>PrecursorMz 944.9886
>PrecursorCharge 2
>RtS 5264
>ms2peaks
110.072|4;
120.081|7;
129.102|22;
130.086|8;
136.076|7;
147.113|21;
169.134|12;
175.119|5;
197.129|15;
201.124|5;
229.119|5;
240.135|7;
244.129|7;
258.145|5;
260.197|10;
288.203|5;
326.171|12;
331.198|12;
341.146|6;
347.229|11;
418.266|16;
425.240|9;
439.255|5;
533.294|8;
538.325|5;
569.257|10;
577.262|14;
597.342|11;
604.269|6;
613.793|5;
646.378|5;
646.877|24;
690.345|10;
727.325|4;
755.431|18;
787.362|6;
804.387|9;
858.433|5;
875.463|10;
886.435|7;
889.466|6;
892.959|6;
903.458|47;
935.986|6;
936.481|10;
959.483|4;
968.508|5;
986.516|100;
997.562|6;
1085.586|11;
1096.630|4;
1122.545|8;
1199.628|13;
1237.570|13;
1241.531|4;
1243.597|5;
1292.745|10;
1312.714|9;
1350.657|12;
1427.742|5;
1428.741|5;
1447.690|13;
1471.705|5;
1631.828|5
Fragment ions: 986.516 -> y10, 903.458 -> b8, 129.102 -> y1-H2O, 147.113 -> y1, 418.266 -> y4, 197.129 -> internal-VP, 577.262 -> b5, 1199.628 -> y12, 169.134 -> internal-VP-CO, 1085.586 -> y11, 347.229 -> y3, 260.197 -> y2, 875.463 -> a8, 690.345 -> b6, 936.481 -> precursor-NH3 2+, 569.257 -> internal-PGGEID, 804.387 -> b7, 1312.714 -> y13, 533.294 -> y5, 130.086 -> y1-NH3, 886.435 -> b8-NH3, 120.081 -> imm(F), 240.135 -> b2-H2O, 787.362 -> b7-NH3, 341.146 -> internal-PGGE, 889.466 -> y9, 935.986 -> precursor-H2O 2+, 1428.741 -> y14 iso1, 968.508 -> y10-H2O, 201.124 -> internal-SL, 1471.705 -> b14, 613.793 -> b12-NH3 2+, 1243.597 -> b12, 1631.828 -> y16, 258.145 -> b2, 229.119 -> internal-DL, 1427.742 -> y14, 646.378 -> y6
Peptide matches:
#1 KQ(+0.98)GFDLNVPGGEIDASLK (confident, 99%)
Modifications: deamidation on Q2 | Molecular formula: C83H133N21O29 | Calculated monoisotopic mass: 1887.9578 Da | Mass error: +2.6 ppm | Bonds covered: 13 of 17 | Protein's organism: Homo sapiens | Measured neutral mass: 1887.963 Da

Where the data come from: Organism of origin: Homo sapiens. Experimental condition: material: saliva; clinical group: healthy; fraction: 6. The proteins were cleaved with trypsin. How were the ions fragmented? By HCD.